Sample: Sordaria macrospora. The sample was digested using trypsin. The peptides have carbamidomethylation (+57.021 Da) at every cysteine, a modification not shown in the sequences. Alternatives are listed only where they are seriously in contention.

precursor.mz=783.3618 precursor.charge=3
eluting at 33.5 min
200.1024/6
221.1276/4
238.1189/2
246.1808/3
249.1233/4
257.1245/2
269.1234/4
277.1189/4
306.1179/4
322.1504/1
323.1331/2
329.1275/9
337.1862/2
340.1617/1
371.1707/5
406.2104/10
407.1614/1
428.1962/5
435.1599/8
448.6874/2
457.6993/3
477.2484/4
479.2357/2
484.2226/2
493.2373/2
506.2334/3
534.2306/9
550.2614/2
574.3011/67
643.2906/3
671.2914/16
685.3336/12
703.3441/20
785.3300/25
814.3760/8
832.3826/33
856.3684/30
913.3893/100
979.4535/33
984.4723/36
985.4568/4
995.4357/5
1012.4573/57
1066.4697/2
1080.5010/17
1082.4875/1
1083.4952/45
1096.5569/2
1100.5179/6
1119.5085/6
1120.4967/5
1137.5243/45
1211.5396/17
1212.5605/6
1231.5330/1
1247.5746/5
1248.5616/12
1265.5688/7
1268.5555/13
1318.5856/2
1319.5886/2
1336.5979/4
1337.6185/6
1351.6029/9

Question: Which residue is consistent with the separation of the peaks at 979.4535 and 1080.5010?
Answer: A difference of 101.0475 is observed; it matches threonine (T), residue mass 101.0477.

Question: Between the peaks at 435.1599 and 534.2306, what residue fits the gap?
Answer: The spacing of 99.0707 matches valine (V), whose residue mass is 99.0684.

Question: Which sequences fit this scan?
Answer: (-17.03)-QGHEVHNAGVAQGTFEEPACVK [99%]

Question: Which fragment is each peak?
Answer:
* 246.18 = y2
* 406.21 = y3
* 477.25 = y4
* 574.30 = y5
* 703.34 = y6
* 832.38 = y7
* 979.45 = y8
* 1080.50 = y9
* 1137.52 = y10
* 1265.57 = y11
* 306.12 = b3
* 435.16 = b4
* 534.23 = b5
* 671.29 = b6
* 785.33 = b7
* 856.37 = b8
* 913.39 = b9
* 1012.46 = b10
* 1083.50 = b11
* 685.33 = y6-H2O
* 814.38 = y7-H2O
* 1119.51 = y10-H2O
* 1120.50 = y10-NH3
* 1247.57 = y11-H2O
* 1248.56 = y11-NH3
* 1319.59 = y12-NH3
* 448.69 = b9-NH3^2
* 995.44 = b10-NH3
* 1066.47 = b11-NH3
* 1351.60 = b14-H2O
* 506.23 = a5
* 643.29 = a6
* 200.10 = AQ internal
* 221.13 = TF-CO internal
* 249.12 = TF internal
* 257.12 = AQG internal
* 277.12 = FE internal
* 329.13 = PAC internal
* 428.20 = PACV internal

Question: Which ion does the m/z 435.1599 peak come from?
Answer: The peak at m/z 435.1599 is the ion b4, which here means the first 4 residues (QGHE), charge 1+.

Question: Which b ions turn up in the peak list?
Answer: b3, b4, b5, b6, b7, b8, b9, b10 and b11.